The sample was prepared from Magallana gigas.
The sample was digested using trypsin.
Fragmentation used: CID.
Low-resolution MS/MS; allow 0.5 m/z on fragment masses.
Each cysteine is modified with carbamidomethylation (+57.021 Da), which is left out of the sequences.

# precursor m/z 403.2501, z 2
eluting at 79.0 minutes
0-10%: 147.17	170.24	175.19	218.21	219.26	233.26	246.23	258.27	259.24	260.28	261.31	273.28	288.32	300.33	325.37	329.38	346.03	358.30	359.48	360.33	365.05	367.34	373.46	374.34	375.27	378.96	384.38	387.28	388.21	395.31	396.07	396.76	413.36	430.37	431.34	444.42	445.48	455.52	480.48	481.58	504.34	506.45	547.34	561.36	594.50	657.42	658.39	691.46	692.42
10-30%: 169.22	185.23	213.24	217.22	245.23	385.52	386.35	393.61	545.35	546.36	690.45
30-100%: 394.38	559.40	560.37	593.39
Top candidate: VISLFAR
Est. probability: 0.80
Runners-up: VLSIFAR - 0.10
Neutral mass: 804.486 Da
Annotation (top candidate): 175.19 [y1], 185.23 [a2], 213.24 [b2], 246.23 [y2], 300.33 [b3], 375.27 [y3-18], 394.38 [parent-18^2], 413.36 [b4], 506.45 [y4], 593.39 [y5], 594.50 [y5 13C]